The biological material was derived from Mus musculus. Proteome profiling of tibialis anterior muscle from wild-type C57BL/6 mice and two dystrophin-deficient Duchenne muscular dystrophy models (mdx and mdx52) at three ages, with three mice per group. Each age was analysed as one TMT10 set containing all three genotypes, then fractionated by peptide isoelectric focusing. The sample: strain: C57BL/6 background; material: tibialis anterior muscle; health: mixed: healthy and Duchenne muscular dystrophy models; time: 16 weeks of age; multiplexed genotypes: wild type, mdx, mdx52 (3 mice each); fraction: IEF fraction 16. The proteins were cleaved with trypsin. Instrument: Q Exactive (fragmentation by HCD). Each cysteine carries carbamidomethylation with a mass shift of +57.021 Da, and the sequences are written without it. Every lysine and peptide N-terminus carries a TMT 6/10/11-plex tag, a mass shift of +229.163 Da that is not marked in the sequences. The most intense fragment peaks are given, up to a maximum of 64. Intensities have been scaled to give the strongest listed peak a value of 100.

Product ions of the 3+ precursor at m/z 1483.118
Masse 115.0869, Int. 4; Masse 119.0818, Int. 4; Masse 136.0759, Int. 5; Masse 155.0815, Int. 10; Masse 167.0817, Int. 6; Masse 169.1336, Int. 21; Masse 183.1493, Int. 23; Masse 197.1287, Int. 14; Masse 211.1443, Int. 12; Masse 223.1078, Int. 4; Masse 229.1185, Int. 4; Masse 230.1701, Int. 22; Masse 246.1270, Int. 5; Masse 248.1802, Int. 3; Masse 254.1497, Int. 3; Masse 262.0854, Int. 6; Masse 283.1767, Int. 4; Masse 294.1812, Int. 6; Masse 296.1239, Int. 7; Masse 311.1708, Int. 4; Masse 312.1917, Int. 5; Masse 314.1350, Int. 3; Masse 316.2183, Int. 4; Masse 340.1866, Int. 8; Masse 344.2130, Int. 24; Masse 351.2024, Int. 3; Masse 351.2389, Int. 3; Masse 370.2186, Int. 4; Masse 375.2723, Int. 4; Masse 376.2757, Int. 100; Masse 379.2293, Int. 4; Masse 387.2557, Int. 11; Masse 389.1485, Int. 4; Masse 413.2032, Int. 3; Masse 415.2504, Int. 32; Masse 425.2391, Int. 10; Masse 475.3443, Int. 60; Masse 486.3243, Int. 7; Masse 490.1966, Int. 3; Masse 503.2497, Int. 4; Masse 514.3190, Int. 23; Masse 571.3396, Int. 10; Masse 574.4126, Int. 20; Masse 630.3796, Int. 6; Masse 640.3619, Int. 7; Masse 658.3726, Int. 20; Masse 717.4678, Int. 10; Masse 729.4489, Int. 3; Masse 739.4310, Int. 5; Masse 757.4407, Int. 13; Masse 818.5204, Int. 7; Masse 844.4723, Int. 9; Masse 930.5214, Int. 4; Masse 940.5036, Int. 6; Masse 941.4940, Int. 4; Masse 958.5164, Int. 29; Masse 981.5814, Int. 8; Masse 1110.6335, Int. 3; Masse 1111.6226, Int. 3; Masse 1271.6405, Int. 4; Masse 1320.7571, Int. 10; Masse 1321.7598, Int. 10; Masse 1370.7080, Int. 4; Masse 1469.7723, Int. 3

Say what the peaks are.
* 376.2757 = y1 +K
* 475.3443 = y2 +V
* 574.4126 = y3 +V
* 717.4678 = y4 +E[Methyl]
* 818.5204 = y5 +T
* 981.5814 = y6 +Y
* 1110.6335 = y7 +E
* 1320.7571 = y9 +PL
* 344.2130 = b1 +N
* 415.2504 = b2 +A
* 514.3190 = b3 +V
* 571.3396 = b4 +G
* 658.3726 = b5 +S
* 757.4407 = b6 +V
* 844.4723 = b7 +S
* 958.5164 = b8 +N
* 1271.6405 = b11 +PSE
* 1370.7080 = b12 +V
* 1469.7723 = b13 +V
* 640.3619 = b5-H2O
* 739.4310 = b6-H2O
* 940.5036 = b8-H2O
* 941.4940 = b8-NH3
* 316.2183 = a1
* 387.2557 = a2
* 486.3243 = a3
* 630.3796 = a5
* 729.4489 = a6
* 930.5214 = a8
* 155.0815 = internal GP
* 169.1336 = internal PV-CO
* 183.1493 = internal PI-CO
* 197.1287 = internal PV
* 211.1443 = internal PI
* 229.1185 = internal EV
* 254.1497 = internal VGP
* 262.0854 = internal TC
* 294.1812 = internal PIT-H2O
* 296.1239 = internal PSE-H2O
* 311.1708 = internal GGPV
* 312.1917 = internal PIT
* 314.1350 = internal PSE
* 340.1866 = internal PLE
* 389.1485 = internal CID
* 413.2032 = internal PSEV
* 425.2391 = internal PVID
* 490.1966 = internal TCID
* 503.2497 = internal PLEY
* 136.0759 = imm(Y)
* 230.1701 = intact tag
* 1321.7598 = y9 13C

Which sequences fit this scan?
{"NAVGSVSNPSEVVGPITCIDSYGGPVIDLPLEYTE[Methyl]VVK": "probable, 90%"}

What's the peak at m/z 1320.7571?
The ion y9 gives the peak at m/z 1320.7571; it corresponds to the last 9 residues (PLEYTEVVK), charge 1+.

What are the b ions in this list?
b1, b2, b3, b4, b5, b6, b7, b8, b11, b12 and b13.